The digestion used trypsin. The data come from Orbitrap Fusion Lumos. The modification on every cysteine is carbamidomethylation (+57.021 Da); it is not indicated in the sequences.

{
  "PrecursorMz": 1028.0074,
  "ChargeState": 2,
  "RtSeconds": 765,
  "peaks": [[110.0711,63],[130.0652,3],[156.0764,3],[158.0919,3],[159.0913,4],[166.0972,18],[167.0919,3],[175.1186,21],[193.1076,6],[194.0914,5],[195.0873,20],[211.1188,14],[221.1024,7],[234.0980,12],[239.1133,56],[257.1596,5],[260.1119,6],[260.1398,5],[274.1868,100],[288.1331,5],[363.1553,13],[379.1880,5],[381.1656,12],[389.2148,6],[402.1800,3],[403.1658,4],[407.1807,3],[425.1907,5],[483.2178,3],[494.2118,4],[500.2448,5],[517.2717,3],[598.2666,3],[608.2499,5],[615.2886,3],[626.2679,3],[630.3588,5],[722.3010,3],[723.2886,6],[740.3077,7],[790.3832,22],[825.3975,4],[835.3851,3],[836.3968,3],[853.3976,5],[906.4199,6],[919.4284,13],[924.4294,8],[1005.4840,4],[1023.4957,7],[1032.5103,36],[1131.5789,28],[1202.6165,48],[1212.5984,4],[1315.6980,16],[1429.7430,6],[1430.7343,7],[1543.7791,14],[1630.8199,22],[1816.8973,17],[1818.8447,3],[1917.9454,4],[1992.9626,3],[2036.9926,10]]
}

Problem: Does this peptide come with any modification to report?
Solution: No modifications to list.

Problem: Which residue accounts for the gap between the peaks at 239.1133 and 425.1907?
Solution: gap=186.0774; residue=tryptophan (W); residue mass=186.0793

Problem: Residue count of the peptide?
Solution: It has 17 residues.

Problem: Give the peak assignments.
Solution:
175.1186 y1
274.1868 y2
389.2148 y3
517.2717 y4
630.3588 y5
790.3832 y6
919.4284 y7
1032.5103 y8
1131.5789 y9
1202.6165 y10
1315.6980 y11
1429.7430 y12
1543.7791 y13
1630.8199 y14
1816.8973 y15
1917.9454 y16
239.1133 b2
425.1907 b3
626.2679 b5
740.3077 b6
853.3976 b7
924.4294 b8
1023.4957 b9
158.0919 y1-NH3
257.1596 y2-NH3
500.2448 y4-NH3
221.1024 b2-H2O
407.1807 b3-H2O
494.2118 b4-H2O
608.2499 b5-H2O
722.3010 b6-H2O
723.2886 b6-NH3
835.3851 b7-H2O
906.4199 b8-H2O
1005.4840 b9-H2O
211.1188 a2
825.3975 a7
260.1398 int. TW-CO
288.1331 int. TW
402.1800 int. CLQ
403.1658 int. LEC
110.0711 imm H
159.0913 imm W
1430.7343 y12 M+1

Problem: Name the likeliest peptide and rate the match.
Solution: HTWSNNLAVLECLQDVR
Est. probability: 0.99
Not ruled out: none found

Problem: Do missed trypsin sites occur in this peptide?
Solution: There are none.

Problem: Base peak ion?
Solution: Peak m/z 274.1868 -> y2: the last 2 residues (VR), charge 1+.